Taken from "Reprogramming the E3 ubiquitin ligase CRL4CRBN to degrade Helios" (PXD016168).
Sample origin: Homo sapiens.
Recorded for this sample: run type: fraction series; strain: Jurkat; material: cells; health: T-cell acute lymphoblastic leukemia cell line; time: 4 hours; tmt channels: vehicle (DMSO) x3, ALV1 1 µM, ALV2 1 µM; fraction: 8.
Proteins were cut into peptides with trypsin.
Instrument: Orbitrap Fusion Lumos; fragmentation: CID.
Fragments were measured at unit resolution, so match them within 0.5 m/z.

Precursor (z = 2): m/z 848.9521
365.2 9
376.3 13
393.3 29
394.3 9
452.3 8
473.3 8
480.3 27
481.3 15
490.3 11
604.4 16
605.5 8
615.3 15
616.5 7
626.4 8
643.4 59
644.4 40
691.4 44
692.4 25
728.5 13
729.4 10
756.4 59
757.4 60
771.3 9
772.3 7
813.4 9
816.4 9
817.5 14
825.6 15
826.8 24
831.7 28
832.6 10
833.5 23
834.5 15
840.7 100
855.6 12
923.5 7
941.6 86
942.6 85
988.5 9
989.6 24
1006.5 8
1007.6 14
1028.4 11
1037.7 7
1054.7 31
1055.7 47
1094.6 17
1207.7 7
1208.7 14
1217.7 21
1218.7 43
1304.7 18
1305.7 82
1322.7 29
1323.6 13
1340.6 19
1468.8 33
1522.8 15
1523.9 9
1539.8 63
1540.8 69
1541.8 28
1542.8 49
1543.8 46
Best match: (+229.16)-YSYISYSNNK(+229.16), very high, 99%
Modifications: a TMT 6/10/11-plex tag on the N-terminus and a TMT 6/10/11-plex tag on K10; Chemical formula: C72[13C]8H119N15[15N]2O23; Intensity explained: 33%; Backbone bonds with an ion: 8 of 9; Observed mass: 1695.890 Da
Annotated peaks: 365.2 (a1), 376.3 (y1), 393.3 (b1), 394.3 (b1 isotope), 452.3 (a2), 473.3 (y2-NH3), 480.3 (b2), 490.3 (y2), 604.4 (y3), 605.5 (y3 isotope), 615.3 (a3), 626.4 (b3-NH3), 643.4 (b3), 691.4 (y4), 692.4 (y4 isotope), 728.5 (a4), 756.4 (b4), 923.5 (y6-H2O), 941.6 (y6), 988.5 (b6-H2O), 1006.5 (b6), 1037.7 (y7-NH3), 1054.7 (y7), 1207.7 (b8), 1217.7 (y8), 1304.7 (y9)